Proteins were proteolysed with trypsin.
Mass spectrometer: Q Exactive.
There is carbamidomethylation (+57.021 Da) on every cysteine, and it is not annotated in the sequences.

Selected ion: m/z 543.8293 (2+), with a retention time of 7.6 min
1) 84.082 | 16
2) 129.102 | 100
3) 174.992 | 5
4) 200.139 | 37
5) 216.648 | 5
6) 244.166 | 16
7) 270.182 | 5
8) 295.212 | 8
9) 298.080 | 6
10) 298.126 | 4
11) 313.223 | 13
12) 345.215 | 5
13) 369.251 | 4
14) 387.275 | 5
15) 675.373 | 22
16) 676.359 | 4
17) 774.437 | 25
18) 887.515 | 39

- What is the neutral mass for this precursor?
  1085.644 Da, from (m/z − 1.00728) × 2.

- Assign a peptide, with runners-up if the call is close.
  AKLVSKDTPK
Confidence: firm, 99%

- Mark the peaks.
  y2 at 244.166, y3 at 345.215, y6 at 675.373, y7 at 774.437, y8 at 887.515, b2 at 200.139, b3 at 313.223, y1-H2O at 129.102, b3-H2O at 295.212, imm(K-NH3) at 84.082

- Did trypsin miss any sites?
  The sequence shows 2: after K2 and K6.